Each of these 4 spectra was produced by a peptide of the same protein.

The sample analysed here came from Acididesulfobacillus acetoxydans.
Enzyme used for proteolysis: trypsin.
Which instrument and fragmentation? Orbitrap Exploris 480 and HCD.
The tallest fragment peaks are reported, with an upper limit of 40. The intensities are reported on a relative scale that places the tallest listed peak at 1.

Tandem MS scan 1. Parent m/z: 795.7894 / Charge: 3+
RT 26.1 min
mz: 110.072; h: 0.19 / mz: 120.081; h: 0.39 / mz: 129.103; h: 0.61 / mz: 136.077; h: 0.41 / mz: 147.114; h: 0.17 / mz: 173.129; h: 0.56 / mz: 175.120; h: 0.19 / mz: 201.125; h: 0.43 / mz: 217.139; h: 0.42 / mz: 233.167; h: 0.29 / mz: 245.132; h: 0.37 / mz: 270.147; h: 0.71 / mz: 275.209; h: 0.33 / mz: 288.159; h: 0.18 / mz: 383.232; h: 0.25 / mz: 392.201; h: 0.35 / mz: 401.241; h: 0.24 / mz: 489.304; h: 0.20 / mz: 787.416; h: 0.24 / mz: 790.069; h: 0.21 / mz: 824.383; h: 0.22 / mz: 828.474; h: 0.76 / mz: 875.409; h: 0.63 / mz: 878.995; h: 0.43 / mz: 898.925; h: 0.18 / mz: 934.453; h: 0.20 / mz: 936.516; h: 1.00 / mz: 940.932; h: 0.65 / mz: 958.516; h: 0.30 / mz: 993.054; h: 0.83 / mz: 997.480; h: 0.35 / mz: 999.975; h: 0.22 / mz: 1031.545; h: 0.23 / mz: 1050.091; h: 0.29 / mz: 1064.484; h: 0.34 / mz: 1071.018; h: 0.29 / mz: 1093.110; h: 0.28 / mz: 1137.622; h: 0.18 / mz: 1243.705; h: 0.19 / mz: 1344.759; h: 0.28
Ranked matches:
1) LSSLLDTPTITGLNKQVDVDKK	high
Assignments:
- y1-18, 129.10
- y1, 147.11
- a2, 173.13
- b2, 201.13
- b3-18, 270.15
- y2, 275.21
- b3, 288.16
- b4-18, 383.23
- b4, 401.24
- y4, 489.30
- y15(2+), 828.47
- y16(2+), 879.00
- y17(2+), 936.52
- y18(2+), 993.05
- y20(2+), 1093.11
- y11, 1243.71
- y12, 1344.76

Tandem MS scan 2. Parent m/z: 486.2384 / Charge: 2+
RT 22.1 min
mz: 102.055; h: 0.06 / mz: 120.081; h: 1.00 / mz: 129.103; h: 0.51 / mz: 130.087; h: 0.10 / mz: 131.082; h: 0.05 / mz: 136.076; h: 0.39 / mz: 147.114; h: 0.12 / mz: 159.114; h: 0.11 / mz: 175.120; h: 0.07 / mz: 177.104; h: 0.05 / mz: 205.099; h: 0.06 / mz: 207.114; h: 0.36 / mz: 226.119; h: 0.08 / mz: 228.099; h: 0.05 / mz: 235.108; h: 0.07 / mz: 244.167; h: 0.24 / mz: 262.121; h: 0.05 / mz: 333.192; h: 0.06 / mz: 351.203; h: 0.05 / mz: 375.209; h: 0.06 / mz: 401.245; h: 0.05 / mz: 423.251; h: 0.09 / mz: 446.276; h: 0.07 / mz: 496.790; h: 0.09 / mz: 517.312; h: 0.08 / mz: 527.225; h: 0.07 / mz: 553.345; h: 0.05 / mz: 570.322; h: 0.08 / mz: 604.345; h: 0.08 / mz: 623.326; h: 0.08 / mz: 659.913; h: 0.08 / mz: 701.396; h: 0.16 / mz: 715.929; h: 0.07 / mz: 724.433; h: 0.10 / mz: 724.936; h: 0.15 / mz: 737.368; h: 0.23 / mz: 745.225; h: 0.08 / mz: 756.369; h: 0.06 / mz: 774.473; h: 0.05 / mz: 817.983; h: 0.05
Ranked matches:
1) AYNFTMPK	high
Assignments:
- imm. F, 120.08
- y1-18, 129.10
- y1-17, 130.09
- imm. Y, 136.08
- y1, 147.11
- a2, 207.11
- b2, 235.11
- y2, 244.17
- int. NF, 262.12
- y3, 375.21
- y5, 623.33
- y6, 737.37

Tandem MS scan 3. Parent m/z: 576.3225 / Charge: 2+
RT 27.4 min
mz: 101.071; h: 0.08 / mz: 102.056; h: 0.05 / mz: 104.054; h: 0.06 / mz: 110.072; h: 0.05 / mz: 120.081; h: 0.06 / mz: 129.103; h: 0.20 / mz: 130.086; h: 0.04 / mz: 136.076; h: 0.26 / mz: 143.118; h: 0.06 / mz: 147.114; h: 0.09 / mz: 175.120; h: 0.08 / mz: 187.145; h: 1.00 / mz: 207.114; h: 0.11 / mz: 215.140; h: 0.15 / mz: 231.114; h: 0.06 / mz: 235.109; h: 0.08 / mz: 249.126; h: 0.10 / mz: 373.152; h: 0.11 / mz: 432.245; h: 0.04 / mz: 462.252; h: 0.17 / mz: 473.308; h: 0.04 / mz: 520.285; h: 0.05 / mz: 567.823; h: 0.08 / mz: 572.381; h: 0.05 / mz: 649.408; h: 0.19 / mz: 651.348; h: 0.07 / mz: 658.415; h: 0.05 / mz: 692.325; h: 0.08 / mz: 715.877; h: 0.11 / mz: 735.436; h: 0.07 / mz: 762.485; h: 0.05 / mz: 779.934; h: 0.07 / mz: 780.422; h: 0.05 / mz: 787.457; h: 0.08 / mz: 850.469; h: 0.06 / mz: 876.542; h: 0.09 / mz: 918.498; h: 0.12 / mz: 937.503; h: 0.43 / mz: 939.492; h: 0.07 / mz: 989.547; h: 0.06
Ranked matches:
1) TISDYVNLVK	high
Assignments:
- y1-18, 129.10
- y1-17, 130.09
- imm. Y, 136.08
- y1, 147.11
- a2, 187.15
- b2, 215.14
- y4, 473.31
- y5, 572.38
- y6, 735.44
- y7, 850.47
- y8, 937.50

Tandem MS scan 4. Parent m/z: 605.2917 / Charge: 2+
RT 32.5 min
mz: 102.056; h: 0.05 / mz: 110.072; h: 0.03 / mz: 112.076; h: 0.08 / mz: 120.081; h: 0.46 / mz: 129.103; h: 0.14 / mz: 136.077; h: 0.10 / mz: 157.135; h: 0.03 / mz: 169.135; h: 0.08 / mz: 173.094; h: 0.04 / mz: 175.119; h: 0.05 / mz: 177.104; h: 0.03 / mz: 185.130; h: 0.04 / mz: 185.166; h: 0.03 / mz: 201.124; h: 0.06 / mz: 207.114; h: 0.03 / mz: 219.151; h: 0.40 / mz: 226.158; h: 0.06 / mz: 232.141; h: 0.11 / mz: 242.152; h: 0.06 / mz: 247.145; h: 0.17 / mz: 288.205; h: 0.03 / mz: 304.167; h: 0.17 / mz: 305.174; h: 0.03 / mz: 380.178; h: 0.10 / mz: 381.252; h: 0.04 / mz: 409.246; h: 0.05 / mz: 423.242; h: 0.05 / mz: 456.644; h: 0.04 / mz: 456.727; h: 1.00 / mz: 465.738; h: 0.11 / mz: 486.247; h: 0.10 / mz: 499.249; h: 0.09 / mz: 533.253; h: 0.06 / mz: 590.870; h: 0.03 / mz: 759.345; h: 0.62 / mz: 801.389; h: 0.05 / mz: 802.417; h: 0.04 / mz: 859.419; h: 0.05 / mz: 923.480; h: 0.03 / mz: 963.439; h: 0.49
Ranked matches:
1) FVGFPEWDGR	high
Assignments:
- imm. E, 102.06
- imm. F, 120.08
- y1, 175.12
- a2, 219.15
- y2, 232.14
- b2, 247.15
- b3, 304.17
- y6(2+), 380.18
- y4, 533.25
- y6, 759.35
- y8, 963.44

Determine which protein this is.
Periplasmic glycine betaine/choline-binding (Lipo)protein of an ABC-type transport system (Osmoprotectant binding protein) (DEACI_1148, A0A8S0Y2B3).

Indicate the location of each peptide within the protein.
TISDYVNLVK (166-175), FVGFPEWDGR (182-191), AYNFTMPK (201-208), LSSLLDTPTITGLNKQVDVDKK (282-303).

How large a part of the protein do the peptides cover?
Coverage = 50/320 residues = 16%.